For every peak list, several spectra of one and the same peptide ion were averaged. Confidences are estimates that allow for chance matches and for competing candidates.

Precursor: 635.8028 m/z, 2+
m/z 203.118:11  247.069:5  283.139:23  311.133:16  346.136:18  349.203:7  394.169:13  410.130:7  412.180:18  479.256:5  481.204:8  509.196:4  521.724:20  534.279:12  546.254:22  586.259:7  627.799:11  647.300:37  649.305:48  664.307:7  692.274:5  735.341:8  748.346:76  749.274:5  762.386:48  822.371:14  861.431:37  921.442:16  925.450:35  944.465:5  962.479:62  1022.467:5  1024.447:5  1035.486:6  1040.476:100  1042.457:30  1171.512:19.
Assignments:
mz,ion
1040.476,y9
762.386,y7
649.305,y6
925.450,y8
1171.512,y10
346.136,b3
534.279,y5
203.118,a2
481.204,a4
410.130,int(MDY)
586.259,y10++
349.203,y3
247.069,int(MD)
1022.467,y9-H2O
509.196,b4
Candidates: {"VMDYLDNATTK": "confident, 99%"}
Formula: C54H87N13O20S; Monoisotopic mass: 1269.5911 Da; Backbone bonds with an ion: 7 of 10

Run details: In terms of species, the sample is from Zea mays. The peptide ions were fragmented by CID.